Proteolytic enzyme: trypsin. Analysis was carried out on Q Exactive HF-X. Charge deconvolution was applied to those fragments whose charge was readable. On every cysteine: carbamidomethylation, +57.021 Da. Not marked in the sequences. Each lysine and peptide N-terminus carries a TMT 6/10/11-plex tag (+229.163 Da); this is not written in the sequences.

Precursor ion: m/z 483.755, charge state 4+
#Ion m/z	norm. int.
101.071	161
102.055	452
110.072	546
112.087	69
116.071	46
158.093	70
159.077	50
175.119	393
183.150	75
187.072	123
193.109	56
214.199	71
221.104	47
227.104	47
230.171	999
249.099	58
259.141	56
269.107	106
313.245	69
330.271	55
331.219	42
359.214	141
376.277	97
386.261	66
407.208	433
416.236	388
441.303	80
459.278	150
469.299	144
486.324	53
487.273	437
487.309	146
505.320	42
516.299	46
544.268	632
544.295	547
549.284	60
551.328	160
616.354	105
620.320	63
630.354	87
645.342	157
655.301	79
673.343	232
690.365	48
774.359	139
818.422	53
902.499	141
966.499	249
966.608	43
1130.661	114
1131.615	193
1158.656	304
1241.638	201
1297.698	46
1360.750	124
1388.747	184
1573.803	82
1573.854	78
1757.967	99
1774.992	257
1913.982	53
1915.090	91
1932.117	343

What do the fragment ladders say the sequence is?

Precursor record: m/z 483.755 | charge 4+ | neutral mass 1930.991 Da.

Beginning at water plus a proton (19.018), read the y ions from the C-terminus:
y1 175.119: +156.101 = R
y3 407.208: +232.089 = a gap consistent with M + T
y4 544.268: +137.060 = H
y6 774.359: +230.091 = a gap consistent with E + T, or M + V
y7 1131.615: +357.256 = K(+229.16)
y ion 1573.803: +442.188 = a gap that this step does not resolve
Mass difference, last y ion to MH+: 358.20 = E with the terminal +229.16

b-ion series, N-terminus onward, starting at 1.007 (a proton):
b1 359.214: +358.207 = E with the terminal +229.16
b2 416.236: +57.022 = G
b3 487.273: +71.037 = A
b4 544.295: +57.022 = G
b5 673.343: +129.048 = E
b7 1158.656: +485.313 = a gap consistent with K(+229.16) + Q
b9 1388.747: +230.091 = a gap consistent with E + T, or M + V

Between the cleavages of b 673.343 and y 1131.615, by the precursor mass: 128.05 = Q

Result: EGAGEQK{230.091}H{232.089}R, incomplete where a mass is shown.

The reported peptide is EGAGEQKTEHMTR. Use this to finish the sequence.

230.091 Da is TE, whose residues add up to 230.090.
232.089 Da is MT, whose residues add up to 232.088.
The peptide's calculated mass is 1930.994 Da.

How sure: 99%
Identified fragments: y1 = 175.119, y3 = 407.208, y4 = 544.268, y6 = 774.359, y7 = 1131.615, y12 = 1573.803, b1 = 359.214, b2 = 416.236, b3 = 487.273, b4 = 544.295, b5 = 673.343, b7 = 1158.656, b8^2 = 630.354, b9 = 1388.747, y1-17 = 158.093, y2-17 = 259.141, y5-18 = 655.301, a1 = 331.219, a3 = 459.278, a4 = 516.299, a5 = 645.342, a7 = 1130.661, a9 = 1360.750, internal GE-28 = 159.077, internal GE = 187.072, internal HM = 269.107, internal QK = 486.324, Imm-Q = 101.071, Imm-E = 102.055, Imm-H = 110.072, Imm-R-17 = 112.087, cleaved tag = 230.171